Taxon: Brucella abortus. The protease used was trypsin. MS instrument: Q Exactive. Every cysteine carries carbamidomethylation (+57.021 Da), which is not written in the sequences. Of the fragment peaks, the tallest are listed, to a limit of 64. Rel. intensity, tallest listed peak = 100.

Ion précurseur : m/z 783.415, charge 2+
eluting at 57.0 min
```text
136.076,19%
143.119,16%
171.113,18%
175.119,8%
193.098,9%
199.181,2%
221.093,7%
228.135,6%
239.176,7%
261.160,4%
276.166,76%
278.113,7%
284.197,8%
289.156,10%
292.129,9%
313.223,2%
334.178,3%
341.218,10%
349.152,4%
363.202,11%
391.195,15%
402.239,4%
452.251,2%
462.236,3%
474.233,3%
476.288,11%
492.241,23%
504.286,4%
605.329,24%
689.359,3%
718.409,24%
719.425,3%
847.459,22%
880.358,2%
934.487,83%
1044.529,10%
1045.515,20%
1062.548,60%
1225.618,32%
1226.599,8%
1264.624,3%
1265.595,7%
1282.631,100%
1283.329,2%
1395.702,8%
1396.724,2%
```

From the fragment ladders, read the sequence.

Neutral mass 1564.815 Da (precursor m/z 783.415, 2+).

The y series goes from the C-terminus, and its starting value is water plus a proton (19.018):
y1 175.119: +156.101 = R
y2 276.166: +101.047 = T
y3 391.195: +115.029 = D
y4 492.241: +101.046 = T
y5 605.329: +113.088 = L/I
y6 718.409: +113.080 = L/I
y7 847.459: +129.050 = E
y8 934.487: +87.028 = S
y9 1062.548: +128.061 = Q
y10 1225.618: +163.070 = Y
y11 1282.631: +57.013 = G
y12 1395.702: +113.071 = L/I
From the last y ion to the intact peptide (MH+): 170.12 = a gap (could be A + V, or G + L/I, in either order)

b-ion ladder, read starting at the N-terminus, from a single proton (1.007):
b2 171.113: +170.106 = a gap (could be A + V, or G + L/I, in either order)
b3 284.197: +113.084 = L/I
b4 341.218: +57.021 = G
b5 504.286: +163.068 = Y

These singly charged ions give only part of the sequence: [170.106]LGYQSELLTDTR. I and L are not distinguished.

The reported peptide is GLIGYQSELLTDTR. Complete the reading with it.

GL weighs 170.106, for the gap of 170.106.
Whole peptide: calculated 1564.810 Da, measured 1564.815.

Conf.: secure
Matched peaks: 175.119 y1 +R; 276.166 y2 +T; 391.195 y3 +D; 492.241 y4 +T; 605.329 y5 +L; 718.409 y6 +L; 847.459 y7 +E; 934.487 y8 +S; 1062.548 y9 +Q; 1225.618 y10 +Y; 1282.631 y11 +G; 1395.702 y12 +I; 171.113 b2 +GL; 284.197 b3 +I; 341.218 b4 +G; 504.286 b5 +Y; 474.233 y4-H2O; 1044.529 y9-H2O; 1045.515 y9-NH3; 1264.624 y11-H2O; 1265.595 y11-NH3; 689.359 y12-H2O++; 143.119 a2; 313.223 a4; 476.288 a5; 193.098 internal-GY-CO; 221.093 internal-GY; 292.129 internal-YQ; 334.178 internal-IGY; 349.152 internal-GYQ; 462.236 internal-IGYQ; 136.076 immonium Y